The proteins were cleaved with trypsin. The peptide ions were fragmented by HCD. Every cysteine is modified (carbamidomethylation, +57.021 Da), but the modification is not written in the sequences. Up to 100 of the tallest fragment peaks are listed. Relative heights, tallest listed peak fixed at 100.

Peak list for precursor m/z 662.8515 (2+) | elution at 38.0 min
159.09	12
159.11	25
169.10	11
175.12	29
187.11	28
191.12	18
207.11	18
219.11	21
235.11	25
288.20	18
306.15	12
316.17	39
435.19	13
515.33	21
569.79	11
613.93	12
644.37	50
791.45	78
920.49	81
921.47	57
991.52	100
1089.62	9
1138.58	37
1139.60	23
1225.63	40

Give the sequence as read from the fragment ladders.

The precursor ion (m/z 662.8515, charge 2+) has a neutral mass of 1323.688 Da.

Reading from the C-terminal end, the y series starts at water plus a proton (19.018):
y1 175.12: +156.10 = R
y2 288.20: +113.08 = L/I
y4 515.33: +227.13 = a mass that would fit A + R, or L/I + N, or Q + V
y5 644.37: +129.04 = E
y6 791.45: +147.08 = F
y7 920.49: +129.04 = E
y8 991.52: +71.03 = A
y9 1138.58: +147.06 = F
y10 1225.63: +87.05 = S
Between the last y ion and the whole peptide (MH+): 99.07 = V

Partial sequence: VSFAEFE<227.13>LR. Each L may be isoleucine.

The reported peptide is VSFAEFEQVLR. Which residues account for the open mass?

227.13 Da is QV, whose residues add up to 227.127.
Total: 1323.682 Da calculated, 1323.688 Da from the precursor.

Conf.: 0.99
What each peak is: y(8) 991.52, y(7) 920.49, y(6) 791.45, y(5) 644.37, y(10) 1225.63, b(3)-H2O 316.17, y(9) 1138.58, y(1) 175.12, b(2) 187.11, a(2) 159.11, SF internal 235.11, FA internal 219.11, y(4) 515.33, FA-CO internal 191.12, y(2) 288.20, SF-CO internal 207.11, SFAE internal 435.19, SFA internal 306.15, b(2)-H2O 169.10, y(9)++ 569.79